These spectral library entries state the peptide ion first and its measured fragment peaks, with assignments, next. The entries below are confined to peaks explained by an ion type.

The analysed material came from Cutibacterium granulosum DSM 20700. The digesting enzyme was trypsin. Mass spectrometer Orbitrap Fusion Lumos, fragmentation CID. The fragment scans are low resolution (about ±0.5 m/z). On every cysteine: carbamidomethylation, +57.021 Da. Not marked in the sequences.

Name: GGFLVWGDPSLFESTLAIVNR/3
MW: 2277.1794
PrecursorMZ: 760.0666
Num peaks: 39
262.1 54 b3
289.2 182 y2
347.2 71 a4
371.2 38 y3-NH3
375.2 164 b4
388.2 401 y3
389.2 65 y3 13C
446.3 115 a5
474.3 520 b5
475.3 119 b5 13C
484.4 52 y4-NH3
501.4 642 y4
502.3 148 y4 13C
555.3 60 y5-NH3
572.4 999 y5
573.4 198 y5 13C
660.4 467 b6
661.4 118 b6 13C
685.5 300 y6
686.4 62 y6 13C
694.4 37 b13-H2O^2
717.4 102 b7
718.4 37 b7 13C
723.9 55 y13^2
786.5 65 y7
788.7 166 b15-H2O^2
810.2 256 y15^2
832.4 123 b8
833.4 47 b8 13C
845.2 634 b16-H2O^2
854.2 204 b16^2
873.6 84 y8
889.8 428 b17^2
903.3 525 y16^2
946.0 185 b18^2
952.8 96 y17^2
996.0 256 b19^2
1002.7 43 y9
1129.6 43 b11
Assignment confidence: 99%

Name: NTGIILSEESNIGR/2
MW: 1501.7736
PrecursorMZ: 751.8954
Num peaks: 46
216.1 62 b2
232.2 249 y2
273.1 190 b3
345.2 125 y3
358.3 146 a4
369.2 77 b4-NH3
386.2 318 b4
459.3 272 y4
481.4 145 b5-H2O
499.3 385 b5
546.3 319 y5
547.3 102 y5 13C
584.5 62 a6
594.4 179 b6-H2O
595.4 301 b6-NH3
596.6 51 b6-NH3 13C
612.4 280 b6
613.4 65 b6 13C
675.4 235 y6
676.2 66 y6 13C
681.4 142 b7-H2O
699.4 91 b7
742.8 128 prec-H2O^2
804.4 324 y7
805.5 48 y7 13C
810.5 95 b8-H2O
874.5 50 y8-NH3
891.5 999 y8
892.4 464 y8 13C
957.6 158 b9
1004.6 694 y9
1005.6 273 y9 13C
1044.6 94 b10
1099.7 87 y10-H2O
1117.7 705 y10
1118.7 374 y10 13C
1140.6 70 b11-H2O
1158.6 59 b11
1230.7 35 y11
1253.7 68 b12-H2O
1254.6 115 b12-NH3
1271.7 247 b12
1272.7 81 b12 13C
1287.7 91 y12
1288.8 65 y12 13C
1328.8 81 b13
Assignment confidence: 99%

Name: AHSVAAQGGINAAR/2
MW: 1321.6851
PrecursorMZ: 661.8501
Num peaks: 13
209.1 225 b2
296.1 206 b3
377.2 349 b4-H2O
448.2 231 b5-H2O
466.3 631 b5
537.4 337 b6
653.2 603 prec-H2O^2
658.4 564 y7
722.3 105 b8
786.5 328 y8
928.5 378 y10
1027.6 132 y11
1114.6 999 y12
Assignment confidence: 99%

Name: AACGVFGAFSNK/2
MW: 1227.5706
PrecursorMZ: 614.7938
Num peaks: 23
303.1 119 b3
348.3 238 y3
360.2 136 b4
431.2 167 a5
459.2 764 b5
460.1 123 b5 13C
478.3 115 y4-NH3
495.2 225 y4
544.1 601 y10^2
566.3 166 y5
623.3 474 y6
624.3 192 y6 13C
663.3 100 b7
734.3 198 b8
770.4 999 y7
771.4 503 y7 13C
869.5 80 y8
881.5 168 b9
882.5 89 b9 13C
926.5 338 y9
927.5 149 y9 13C
968.5 82 b10
1082.6 86 b11
Assignment confidence: 99%